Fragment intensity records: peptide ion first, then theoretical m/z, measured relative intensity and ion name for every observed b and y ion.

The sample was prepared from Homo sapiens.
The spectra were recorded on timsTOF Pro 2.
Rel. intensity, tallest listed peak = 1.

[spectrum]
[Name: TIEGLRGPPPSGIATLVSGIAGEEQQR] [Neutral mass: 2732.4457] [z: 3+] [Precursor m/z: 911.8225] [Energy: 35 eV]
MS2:
553.304=0.465 [b11 2+]
560.279=0.345 [y4]
587.297=0.521 [y11 2+]
643.839=0.176 [y12 2+]
673.875=0.394 [b14 2+]
689.321=0.387 [y5]
724.399=0.458 [b15 2+]
746.343=1.000 [y6]
780.941=0.401 [b16 2+]
817.380=0.366 [y7]
830.475=0.726 [b17 2+]
873.991=0.141 [b18 2+]
902.502=0.225 [b19 2+]
930.464=0.359 [y8]
955.503=0.070 [y19 2+]
959.044=0.394 [b20 2+]
987.485=0.535 [y9]
994.562=0.507 [b21 2+]
1023.073=0.190 [b22 2+]
1074.517=0.401 [y10]
1173.586=0.077 [y11]
1346.743=0.324 [b14]
1447.790=0.155 [b15]

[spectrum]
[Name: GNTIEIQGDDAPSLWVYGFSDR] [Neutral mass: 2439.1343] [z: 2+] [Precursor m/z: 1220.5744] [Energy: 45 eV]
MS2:
377.178=1.000 [y3]
628.330=0.608 [b6]
744.331=0.278 [y6]
843.400=0.113 [y7]
1029.479=0.371 [y8]

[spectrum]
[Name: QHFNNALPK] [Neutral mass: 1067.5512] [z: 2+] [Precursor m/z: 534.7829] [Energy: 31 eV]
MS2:
244.166=0.656 [y2]
266.125=0.260 [b2]
357.250=0.896 [y3]
413.193=0.740 [b3]
527.236=0.719 [b4]
641.279=0.708 [b5]
656.373=0.938 [y6]
712.316=0.979 [b6]
803.441=0.615 [y7]
825.400=1.000 [b7]

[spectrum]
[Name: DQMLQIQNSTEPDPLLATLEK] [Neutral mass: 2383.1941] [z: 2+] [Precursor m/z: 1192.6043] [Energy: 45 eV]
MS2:
244.093=0.612 [b2]
276.155=0.755 [y2]
375.133=0.908 [b3]
389.239=0.521 [y3]
488.217=0.571 [b4]
490.287=1.000 [y4]
561.324=0.735 [y5]
616.276=0.663 [b5]
674.408=0.275 [y6]
729.360=0.969 [b6]
857.419=0.275 [b7]
884.545=0.725 [y8]
971.461=0.633 [b8]
999.572=0.367 [y9]
1058.494=0.418 [b9]
1096.625=0.408 [y10]
1159.541=0.224 [b10]
1225.667=0.214 [y11]
1288.584=0.490 [b11]
1326.715=0.479 [y12]
1413.747=0.224 [y13]
1527.790=0.265 [y14]

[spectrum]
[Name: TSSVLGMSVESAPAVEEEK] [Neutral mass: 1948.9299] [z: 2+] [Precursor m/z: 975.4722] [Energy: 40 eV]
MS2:
375.187=0.314 [b4]
405.198=0.559 [y3]
488.271=0.500 [b5]
534.241=0.824 [y4]
545.293=0.422 [b6]
633.309=0.245 [y5]
676.333=0.471 [b7]
763.365=0.314 [b8]
801.399=0.520 [y7]
862.434=0.245 [b9]
872.436=0.579 [y8]
959.468=0.216 [y9]
991.477=0.265 [b10]
1088.511=0.412 [y10]
1149.546=0.451 [b12]
1187.579=0.667 [y11]
1274.611=1.000 [y12]
1405.651=0.373 [y13]
1416.704=0.422 [b15]
1462.673=0.225 [y14]
1545.746=0.127 [b16]
1575.757=0.373 [y15]

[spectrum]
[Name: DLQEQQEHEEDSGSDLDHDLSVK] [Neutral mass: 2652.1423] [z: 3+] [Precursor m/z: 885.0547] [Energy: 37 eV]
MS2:
229.118=0.444 [b2]
357.177=0.410 [b3]
463.751=1.000 [y8 2+]
486.219=0.504 [b4]
561.324=0.667 [y5]
593.291=0.496 [y11 2+]
636.807=0.932 [y12 2+]
698.383=0.385 [y6]
734.795=0.812 [b12 2+]
742.337=0.094 [b6]
763.305=0.436 [b13 2+]
813.410=0.444 [y7]
864.335=0.470 [b15 2+]
926.494=0.214 [y8]
956.414=0.581 [y17 2+]
1020.443=0.470 [y18 2+]
1046.920=0.632 [b18 2+]
1084.472=0.427 [y19 2+]
1148.994=0.367 [y20 2+]
1160.975=0.641 [b20 2+]
1213.023=0.547 [y21 2+]
1254.026=0.419 [b22 2+]
1387.634=0.248 [y13]

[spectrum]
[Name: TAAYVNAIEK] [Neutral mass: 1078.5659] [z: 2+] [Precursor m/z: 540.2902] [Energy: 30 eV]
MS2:
244.129=0.085 [b3]
276.155=0.081 [y2]
389.239=0.067 [y3]
407.193=0.041 [b4]
460.277=0.099 [y4]
506.261=0.025 [b5]
574.320=0.285 [y5]
620.304=0.027 [b6]
673.388=0.511 [y6]
691.341=0.022 [b7]
804.425=0.043 [b8]
836.451=0.580 [y7]
907.488=1.000 [y8]
933.468=0.029 [b9]
978.525=0.140 [y9]

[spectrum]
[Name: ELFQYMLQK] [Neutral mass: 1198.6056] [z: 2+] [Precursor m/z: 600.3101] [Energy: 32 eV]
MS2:
243.134=0.152 [b2]
275.171=0.112 [y2]
388.255=0.193 [y3]
390.202=0.132 [b3]
518.261=0.077 [b4]
519.296=0.503 [y4]
681.324=0.092 [b5]
682.359=1.000 [y5]
810.418=0.612 [y6]
812.365=0.120 [b6]
925.449=0.091 [b7]
957.486=0.771 [y7]
1070.570=0.048 [y8]

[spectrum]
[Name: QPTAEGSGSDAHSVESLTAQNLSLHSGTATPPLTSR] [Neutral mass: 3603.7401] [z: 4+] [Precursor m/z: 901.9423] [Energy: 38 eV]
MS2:
262.151=0.638 [y2]
472.264=0.571 [y9 2+]
584.267=0.667 [b6]
612.820=1.000 [y12 2+]
669.362=0.581 [y13 2+]
670.388=0.600 [y6]
727.313=0.543 [b15 2+]
728.321=0.609 [b8]
769.420=0.752 [y15 2+]
771.436=0.257 [y7]
826.442=0.229 [y16 2+]
842.473=0.562 [y8]
890.471=0.609 [y17 2+]
925.990=0.609 [y18 2+]
930.380=0.267 [b10]
943.521=0.219 [y9]
976.513=0.647 [y19 2+]
1033.055=0.219 [y20 2+]
1034.464=0.505 [b21 2+]
1076.572=0.390 [y21 2+]
1087.574=0.209 [y11]
1141.093=0.791 [y22 2+]
1191.064=0.647 [b24 2+]
1224.633=0.105 [y12]
1324.576=0.476 [b14]
1337.717=0.428 [y13]
1395.704=0.200 [y27 2+]